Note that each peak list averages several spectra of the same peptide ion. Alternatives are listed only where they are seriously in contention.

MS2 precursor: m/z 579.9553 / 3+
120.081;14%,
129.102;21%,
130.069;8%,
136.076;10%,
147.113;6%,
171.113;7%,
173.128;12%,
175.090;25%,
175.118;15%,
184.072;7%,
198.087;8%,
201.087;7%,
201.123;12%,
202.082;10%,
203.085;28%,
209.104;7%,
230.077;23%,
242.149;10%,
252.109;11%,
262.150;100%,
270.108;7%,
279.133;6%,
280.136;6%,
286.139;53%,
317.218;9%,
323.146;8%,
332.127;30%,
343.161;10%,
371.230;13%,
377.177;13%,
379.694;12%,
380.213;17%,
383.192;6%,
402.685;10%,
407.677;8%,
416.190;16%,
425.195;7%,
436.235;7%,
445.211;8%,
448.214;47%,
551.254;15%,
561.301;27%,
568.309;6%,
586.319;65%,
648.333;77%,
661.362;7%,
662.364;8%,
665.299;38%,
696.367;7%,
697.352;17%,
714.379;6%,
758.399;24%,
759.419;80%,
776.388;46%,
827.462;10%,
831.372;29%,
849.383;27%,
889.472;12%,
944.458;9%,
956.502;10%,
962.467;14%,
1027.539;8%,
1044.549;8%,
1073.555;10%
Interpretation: NDLAHNPSIQSIADSR 0.99
Modified residues: none
Share of listed intensity explained: 52%
Cleavages seen: 12 of 15
Stretches of unproven order: N1-D2, A4-H5, P7-S8
Marked peaks: 173.128: internal SI-CO, 175.118: y(1), 201.123: internal SI, 202.082: a(2), 209.104: internal AH, 230.077: b(2), 242.149: internal IQ, 252.109: internal HN, 262.150: y(2), 323.146: internal AHN, 343.161: b(3), 377.177: y(3), 379.694: y(7)-H2O++, 416.190: b(8)-H2O++, 425.195: b(8)++, 436.235: y(8)-H2O++, 448.214: y(4), 551.254: b(5), 561.301: y(5), 648.333: y(6), 665.299: b(6), 776.388: y(7), 831.372: b(8)-H2O, 849.383: b(8), 889.472: y(8), 944.458: b(9)-H2O, 962.467: b(9), 1073.555: y(10)

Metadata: The analysed material came from Escherichia coli. The technique used to fragment the peptides was HCD.